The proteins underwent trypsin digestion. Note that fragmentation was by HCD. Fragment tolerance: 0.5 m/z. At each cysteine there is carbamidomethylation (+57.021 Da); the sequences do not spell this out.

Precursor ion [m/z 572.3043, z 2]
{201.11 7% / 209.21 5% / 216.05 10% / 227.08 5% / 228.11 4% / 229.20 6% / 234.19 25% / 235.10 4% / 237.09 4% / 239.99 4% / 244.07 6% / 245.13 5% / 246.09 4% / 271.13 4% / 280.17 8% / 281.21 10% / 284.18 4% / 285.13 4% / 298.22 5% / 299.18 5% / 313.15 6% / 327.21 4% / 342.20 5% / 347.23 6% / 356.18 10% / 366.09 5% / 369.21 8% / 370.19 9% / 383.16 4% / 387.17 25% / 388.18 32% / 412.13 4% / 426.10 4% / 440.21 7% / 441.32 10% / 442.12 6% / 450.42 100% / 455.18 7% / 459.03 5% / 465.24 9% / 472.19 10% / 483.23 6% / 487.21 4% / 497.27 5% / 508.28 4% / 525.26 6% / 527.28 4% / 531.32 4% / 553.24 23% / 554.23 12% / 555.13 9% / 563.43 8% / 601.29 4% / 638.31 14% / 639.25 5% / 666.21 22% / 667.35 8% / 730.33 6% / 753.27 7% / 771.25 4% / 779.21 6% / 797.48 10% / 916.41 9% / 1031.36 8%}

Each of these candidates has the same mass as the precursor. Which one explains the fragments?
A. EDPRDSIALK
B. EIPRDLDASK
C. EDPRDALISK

C (EDPRDALISK). Matches (b and y ions) = 5 for A, 2 for B and 8 for C.

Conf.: 0.99
Marked peaks:
450.42 y8²⁺
234.19 y2
666.21 b6-H2O
216.05 y2-H2O
441.32 y8-H2O²⁺
797.48 b7
347.23 y3
342.20 b3
227.08 b2-H2O
531.32 y5